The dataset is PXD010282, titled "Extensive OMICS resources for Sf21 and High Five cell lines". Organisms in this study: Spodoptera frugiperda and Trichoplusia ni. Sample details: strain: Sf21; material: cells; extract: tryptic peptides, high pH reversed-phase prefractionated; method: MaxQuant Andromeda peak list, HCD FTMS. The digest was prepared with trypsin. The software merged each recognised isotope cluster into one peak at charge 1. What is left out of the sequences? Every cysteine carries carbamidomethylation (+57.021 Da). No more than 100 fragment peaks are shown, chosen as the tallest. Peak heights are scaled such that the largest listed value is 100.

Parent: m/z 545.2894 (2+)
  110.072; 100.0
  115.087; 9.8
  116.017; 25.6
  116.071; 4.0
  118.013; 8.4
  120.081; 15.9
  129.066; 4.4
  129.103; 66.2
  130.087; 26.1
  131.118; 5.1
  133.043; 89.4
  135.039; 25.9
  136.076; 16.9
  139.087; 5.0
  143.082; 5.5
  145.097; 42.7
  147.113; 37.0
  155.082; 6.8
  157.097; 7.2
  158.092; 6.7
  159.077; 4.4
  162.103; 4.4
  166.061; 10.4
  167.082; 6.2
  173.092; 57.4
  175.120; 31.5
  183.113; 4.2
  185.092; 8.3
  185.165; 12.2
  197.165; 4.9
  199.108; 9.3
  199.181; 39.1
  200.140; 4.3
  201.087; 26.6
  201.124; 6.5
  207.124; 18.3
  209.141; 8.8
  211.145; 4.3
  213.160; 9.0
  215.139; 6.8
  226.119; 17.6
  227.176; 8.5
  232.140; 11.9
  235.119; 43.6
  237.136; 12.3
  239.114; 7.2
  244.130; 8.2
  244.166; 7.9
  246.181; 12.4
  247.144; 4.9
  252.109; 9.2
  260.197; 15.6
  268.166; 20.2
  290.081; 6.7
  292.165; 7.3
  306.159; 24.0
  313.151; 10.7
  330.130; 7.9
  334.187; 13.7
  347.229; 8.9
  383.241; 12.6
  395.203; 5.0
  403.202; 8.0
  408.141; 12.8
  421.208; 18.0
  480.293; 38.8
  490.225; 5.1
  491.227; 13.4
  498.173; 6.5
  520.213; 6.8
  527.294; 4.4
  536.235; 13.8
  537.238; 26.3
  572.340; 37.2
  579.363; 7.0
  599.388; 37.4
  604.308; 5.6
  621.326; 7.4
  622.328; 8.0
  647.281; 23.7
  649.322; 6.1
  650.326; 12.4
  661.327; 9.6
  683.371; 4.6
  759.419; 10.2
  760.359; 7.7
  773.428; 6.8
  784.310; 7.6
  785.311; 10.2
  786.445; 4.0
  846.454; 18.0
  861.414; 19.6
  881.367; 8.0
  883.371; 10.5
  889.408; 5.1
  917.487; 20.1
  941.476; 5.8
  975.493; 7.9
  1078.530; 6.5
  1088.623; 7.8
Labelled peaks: 133.043 = immonium C(cam) | 145.097 = a2 | 155.082 = b2-18 | 158.092 = y1-17 | 173.092 = b2 | 175.120 = y1 | 226.119 = b3-18 | 244.130 = b3 | 313.151 = b4-18 | 599.388 = y5 | 759.419 = y6 | 846.454 = y7 | 917.487 = y8
Best match: TAASCPLLTR
ID confidence: 0.99
Mods: only the fixed ones; Theoretical neutral mass: 1088.5648 Da; Mass error: -0.5 ppm; Explained intensity: 23%; Cleavages seen: 5 of 9; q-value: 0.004; Order not fixed by the main ion series: T1-A2, P6-T9